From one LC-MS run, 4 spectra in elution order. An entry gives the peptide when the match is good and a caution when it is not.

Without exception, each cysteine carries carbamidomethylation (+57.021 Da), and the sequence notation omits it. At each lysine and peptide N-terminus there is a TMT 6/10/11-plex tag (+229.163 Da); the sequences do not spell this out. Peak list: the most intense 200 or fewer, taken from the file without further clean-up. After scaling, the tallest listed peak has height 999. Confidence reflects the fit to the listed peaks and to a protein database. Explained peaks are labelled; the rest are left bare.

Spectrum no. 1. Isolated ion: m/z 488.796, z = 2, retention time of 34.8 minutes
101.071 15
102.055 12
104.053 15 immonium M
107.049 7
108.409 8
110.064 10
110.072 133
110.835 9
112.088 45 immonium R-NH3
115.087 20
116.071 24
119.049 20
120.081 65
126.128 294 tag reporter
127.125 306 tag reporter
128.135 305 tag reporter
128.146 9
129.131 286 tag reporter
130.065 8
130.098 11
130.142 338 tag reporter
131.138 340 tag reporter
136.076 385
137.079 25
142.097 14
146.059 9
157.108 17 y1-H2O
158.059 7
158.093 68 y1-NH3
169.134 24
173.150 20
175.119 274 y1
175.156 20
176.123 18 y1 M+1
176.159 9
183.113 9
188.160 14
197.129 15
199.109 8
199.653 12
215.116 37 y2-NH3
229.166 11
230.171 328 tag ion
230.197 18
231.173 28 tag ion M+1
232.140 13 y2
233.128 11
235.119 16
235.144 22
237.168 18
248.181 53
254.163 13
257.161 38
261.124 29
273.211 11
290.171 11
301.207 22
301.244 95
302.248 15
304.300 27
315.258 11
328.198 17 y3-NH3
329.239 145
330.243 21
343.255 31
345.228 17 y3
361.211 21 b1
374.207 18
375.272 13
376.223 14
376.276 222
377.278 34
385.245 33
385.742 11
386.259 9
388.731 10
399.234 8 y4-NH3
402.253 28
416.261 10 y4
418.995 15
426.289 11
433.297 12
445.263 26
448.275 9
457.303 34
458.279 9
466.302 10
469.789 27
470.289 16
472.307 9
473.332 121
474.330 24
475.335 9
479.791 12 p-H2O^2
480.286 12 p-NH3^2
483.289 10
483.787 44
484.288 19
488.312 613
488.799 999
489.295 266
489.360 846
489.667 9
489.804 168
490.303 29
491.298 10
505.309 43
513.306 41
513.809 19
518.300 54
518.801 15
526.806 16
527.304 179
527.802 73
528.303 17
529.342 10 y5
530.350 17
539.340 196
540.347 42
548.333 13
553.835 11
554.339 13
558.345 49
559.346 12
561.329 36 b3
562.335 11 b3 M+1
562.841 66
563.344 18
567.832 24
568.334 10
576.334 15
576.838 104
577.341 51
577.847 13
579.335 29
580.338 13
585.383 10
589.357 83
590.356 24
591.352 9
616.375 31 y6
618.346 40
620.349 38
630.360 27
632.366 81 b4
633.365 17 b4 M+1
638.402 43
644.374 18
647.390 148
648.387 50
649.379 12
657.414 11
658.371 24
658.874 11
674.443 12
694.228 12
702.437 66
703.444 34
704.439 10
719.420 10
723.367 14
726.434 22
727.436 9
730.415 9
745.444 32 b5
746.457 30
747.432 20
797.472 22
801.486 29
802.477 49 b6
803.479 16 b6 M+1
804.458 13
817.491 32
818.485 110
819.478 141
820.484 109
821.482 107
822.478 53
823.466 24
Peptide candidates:
1. MSLALGR, probability 0.80
2. none of these, probability 0.20

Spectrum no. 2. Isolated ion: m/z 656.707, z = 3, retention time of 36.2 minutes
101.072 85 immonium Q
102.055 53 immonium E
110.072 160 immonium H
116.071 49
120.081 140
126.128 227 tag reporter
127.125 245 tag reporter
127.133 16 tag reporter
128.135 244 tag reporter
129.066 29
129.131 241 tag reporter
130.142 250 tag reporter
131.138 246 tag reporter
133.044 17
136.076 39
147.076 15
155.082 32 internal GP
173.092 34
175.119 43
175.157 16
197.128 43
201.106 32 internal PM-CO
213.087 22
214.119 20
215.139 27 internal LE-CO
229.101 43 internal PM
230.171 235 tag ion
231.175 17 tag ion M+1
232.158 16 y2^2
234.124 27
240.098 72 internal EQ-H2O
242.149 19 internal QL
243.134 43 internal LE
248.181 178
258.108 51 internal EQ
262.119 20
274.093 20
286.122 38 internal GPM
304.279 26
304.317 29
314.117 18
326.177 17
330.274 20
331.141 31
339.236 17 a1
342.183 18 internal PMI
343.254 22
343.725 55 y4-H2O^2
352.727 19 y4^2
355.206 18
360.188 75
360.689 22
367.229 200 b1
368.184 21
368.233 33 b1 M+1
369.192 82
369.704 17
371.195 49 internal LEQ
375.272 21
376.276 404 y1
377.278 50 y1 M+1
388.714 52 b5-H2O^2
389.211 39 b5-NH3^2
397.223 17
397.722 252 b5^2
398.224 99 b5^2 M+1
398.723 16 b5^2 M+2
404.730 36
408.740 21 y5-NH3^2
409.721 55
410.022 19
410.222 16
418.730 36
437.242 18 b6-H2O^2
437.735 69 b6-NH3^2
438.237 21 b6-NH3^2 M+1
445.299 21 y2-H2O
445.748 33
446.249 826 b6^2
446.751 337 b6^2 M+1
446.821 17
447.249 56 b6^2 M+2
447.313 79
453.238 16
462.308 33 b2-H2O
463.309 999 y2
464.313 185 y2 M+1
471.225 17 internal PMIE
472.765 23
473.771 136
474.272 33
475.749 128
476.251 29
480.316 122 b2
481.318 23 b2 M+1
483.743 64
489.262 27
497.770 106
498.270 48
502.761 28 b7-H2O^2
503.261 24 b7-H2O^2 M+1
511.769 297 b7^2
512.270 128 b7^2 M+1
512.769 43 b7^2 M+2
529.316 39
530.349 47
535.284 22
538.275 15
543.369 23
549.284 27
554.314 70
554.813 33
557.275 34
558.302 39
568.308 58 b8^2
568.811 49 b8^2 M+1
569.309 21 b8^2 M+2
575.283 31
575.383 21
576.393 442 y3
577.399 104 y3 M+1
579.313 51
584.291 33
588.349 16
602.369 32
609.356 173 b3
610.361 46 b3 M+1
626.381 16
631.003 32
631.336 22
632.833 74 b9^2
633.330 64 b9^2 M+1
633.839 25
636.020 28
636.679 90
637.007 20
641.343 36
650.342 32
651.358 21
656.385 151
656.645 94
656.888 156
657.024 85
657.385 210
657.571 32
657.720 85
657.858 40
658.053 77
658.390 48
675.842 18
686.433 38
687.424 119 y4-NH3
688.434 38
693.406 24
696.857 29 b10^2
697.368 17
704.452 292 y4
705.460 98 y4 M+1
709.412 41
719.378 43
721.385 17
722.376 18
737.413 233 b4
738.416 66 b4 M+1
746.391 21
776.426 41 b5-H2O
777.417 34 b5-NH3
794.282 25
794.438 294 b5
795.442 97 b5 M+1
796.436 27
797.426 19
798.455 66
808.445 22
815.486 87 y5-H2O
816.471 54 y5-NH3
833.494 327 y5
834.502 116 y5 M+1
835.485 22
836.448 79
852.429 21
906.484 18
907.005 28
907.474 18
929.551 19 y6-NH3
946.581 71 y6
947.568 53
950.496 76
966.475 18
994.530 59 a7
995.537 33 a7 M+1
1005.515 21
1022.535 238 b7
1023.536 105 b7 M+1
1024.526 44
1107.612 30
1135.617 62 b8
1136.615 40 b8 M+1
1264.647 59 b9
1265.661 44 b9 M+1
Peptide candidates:
1. HLEQGPMIEQLSK, probability 0.99

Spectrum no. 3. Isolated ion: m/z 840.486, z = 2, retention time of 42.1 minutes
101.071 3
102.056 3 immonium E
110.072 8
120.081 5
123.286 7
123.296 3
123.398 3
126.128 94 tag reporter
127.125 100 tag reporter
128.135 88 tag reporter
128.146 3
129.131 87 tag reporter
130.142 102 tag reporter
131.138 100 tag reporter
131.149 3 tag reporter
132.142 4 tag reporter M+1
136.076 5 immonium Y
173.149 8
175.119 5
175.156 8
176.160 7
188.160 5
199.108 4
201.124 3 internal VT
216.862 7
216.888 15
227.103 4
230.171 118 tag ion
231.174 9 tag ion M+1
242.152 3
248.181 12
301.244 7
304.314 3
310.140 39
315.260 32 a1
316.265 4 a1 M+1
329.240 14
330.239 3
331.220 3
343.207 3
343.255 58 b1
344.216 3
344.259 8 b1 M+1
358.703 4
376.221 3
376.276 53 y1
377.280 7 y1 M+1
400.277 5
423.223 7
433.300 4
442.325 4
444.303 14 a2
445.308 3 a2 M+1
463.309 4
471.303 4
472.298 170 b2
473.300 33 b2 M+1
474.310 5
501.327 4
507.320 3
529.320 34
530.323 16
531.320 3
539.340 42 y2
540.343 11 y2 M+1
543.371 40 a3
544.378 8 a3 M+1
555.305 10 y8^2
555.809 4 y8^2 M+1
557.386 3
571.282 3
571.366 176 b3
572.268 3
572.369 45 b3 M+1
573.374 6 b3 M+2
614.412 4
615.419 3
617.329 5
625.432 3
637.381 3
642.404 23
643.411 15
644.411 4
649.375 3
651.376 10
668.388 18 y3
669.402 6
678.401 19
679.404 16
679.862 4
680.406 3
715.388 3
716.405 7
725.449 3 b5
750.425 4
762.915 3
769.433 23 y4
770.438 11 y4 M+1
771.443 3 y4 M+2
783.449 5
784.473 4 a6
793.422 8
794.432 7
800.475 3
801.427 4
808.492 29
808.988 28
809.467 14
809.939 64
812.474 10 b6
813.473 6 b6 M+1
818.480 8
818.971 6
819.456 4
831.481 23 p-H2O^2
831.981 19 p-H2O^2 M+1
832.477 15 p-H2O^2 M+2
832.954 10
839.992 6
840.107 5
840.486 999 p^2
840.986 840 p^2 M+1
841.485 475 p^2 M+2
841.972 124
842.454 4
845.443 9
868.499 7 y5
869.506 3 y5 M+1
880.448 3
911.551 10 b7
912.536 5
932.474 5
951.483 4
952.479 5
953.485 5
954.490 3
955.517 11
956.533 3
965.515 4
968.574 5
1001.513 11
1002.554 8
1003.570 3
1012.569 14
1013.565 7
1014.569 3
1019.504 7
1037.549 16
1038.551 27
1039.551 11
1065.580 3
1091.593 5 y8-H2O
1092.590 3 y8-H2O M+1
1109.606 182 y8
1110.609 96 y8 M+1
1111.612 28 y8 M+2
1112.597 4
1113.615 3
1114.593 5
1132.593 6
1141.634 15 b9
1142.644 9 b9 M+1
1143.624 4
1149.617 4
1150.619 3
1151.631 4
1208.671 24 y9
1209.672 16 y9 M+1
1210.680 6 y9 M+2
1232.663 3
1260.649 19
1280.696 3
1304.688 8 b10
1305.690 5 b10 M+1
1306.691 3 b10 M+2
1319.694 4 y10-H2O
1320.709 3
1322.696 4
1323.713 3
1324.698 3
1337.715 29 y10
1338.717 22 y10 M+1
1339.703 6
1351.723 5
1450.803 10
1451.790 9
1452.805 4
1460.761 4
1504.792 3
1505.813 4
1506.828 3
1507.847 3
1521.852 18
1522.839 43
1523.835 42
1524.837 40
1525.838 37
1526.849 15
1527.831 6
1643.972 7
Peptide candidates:
1. IEVPGSVTEYK, probability 0.99

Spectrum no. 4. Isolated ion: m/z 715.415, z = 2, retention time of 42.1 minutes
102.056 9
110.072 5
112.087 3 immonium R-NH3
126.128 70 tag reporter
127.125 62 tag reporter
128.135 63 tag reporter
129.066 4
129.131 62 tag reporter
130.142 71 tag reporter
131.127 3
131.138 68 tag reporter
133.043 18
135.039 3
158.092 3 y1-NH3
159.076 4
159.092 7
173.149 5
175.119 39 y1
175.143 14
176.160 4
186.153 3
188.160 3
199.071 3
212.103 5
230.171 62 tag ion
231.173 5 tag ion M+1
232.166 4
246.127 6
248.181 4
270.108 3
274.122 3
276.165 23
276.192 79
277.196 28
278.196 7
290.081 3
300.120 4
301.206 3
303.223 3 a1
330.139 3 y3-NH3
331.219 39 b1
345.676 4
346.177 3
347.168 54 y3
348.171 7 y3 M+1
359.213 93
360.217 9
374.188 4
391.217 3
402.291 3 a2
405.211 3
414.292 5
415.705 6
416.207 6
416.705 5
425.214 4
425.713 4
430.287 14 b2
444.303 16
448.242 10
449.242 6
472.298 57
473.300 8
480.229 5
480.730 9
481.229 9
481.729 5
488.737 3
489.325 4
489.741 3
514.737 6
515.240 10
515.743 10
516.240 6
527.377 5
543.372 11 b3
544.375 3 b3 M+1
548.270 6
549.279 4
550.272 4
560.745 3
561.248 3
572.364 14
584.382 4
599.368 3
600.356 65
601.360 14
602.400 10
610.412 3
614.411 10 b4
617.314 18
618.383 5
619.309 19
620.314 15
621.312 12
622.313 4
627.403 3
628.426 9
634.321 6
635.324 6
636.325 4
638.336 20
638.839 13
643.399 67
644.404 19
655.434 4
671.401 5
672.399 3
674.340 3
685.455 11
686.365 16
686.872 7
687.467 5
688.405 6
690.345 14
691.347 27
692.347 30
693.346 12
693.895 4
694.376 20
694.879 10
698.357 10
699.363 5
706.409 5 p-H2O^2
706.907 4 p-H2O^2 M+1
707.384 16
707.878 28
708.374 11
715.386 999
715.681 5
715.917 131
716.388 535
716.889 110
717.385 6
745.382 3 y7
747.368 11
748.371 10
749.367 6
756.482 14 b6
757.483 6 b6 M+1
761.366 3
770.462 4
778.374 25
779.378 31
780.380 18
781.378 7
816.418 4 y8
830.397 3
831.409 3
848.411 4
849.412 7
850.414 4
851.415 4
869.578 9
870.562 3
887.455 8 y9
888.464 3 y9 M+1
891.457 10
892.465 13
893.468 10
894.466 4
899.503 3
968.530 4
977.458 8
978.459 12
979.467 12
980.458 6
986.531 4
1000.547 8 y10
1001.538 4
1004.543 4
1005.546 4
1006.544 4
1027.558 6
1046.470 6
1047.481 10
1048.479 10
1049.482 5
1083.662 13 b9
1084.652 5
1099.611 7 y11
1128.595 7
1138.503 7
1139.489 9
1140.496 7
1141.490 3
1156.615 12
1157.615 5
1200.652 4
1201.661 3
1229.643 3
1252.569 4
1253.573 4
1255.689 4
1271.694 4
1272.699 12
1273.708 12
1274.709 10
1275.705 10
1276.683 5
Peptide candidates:
1. TVLAAAIVDGDR, probability 0.99

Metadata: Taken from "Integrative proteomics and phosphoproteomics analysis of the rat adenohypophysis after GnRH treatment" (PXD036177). The sample analysed here came from Rattus norvegicus. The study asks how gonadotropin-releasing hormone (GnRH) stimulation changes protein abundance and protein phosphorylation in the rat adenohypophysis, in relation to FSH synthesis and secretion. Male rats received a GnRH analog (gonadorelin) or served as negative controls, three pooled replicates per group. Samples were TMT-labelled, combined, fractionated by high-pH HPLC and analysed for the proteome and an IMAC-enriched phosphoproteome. Sample conditions: material: adenohypophysis; multiplexed conditions: negative control and GnRH (gonadorelin) treated. The peptides come from proteins digested with trypsin. Measured on Q Exactive HF (HCD).